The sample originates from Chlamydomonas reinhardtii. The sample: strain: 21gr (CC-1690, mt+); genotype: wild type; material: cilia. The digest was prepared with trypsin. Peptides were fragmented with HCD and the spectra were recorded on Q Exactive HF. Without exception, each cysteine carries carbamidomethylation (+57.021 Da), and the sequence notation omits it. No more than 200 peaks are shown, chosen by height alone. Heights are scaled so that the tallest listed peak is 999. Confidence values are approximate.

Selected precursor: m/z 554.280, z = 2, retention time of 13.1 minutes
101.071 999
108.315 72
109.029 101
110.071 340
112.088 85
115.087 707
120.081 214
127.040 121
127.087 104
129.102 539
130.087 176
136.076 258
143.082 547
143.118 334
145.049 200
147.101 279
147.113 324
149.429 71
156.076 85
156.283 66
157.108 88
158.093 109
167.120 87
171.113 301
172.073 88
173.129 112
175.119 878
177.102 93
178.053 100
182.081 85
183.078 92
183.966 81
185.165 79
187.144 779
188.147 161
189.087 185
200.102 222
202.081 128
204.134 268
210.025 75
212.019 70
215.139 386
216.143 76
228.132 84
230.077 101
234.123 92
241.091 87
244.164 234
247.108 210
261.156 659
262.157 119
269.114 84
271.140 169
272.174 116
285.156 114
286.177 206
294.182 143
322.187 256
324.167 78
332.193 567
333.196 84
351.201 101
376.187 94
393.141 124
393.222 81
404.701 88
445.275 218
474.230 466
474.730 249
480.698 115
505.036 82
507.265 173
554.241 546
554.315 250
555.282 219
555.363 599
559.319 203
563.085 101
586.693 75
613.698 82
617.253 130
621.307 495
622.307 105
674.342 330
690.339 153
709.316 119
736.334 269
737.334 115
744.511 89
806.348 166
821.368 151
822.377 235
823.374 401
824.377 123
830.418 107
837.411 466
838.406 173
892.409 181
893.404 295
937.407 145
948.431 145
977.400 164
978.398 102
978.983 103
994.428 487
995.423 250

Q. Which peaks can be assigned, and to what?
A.
y1	147.113
y2	204.134
y3	261.156
y4	332.193
y5	445.275
y6	559.319
y7	674.342
y8	837.411
b2	143.082
b3	271.140
y1-H2O	129.102
y1-NH3	130.087
y9-H2O(2+)	474.230
a2	115.087
internal YDN	393.141
Q immonium	101.071
Y immonium	136.076
y3+i	262.157
y4+i	333.196
y9-H2O(2+)+i	474.730

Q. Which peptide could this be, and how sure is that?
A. AAQYDNLAGGK [high]

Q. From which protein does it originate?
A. Uncharacterized protein (CHLRE_02g085000v5, A0A2K3E0U1), residues 696 to 706.

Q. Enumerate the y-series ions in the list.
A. y1, y2, y3, y4, y5, y6, y7 and y8.

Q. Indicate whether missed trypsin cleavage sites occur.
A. None.

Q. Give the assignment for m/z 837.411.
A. The ion at m/z 837.411 is y8, corresponding to the last 8 residues (YDNLAGGK), charge 1+.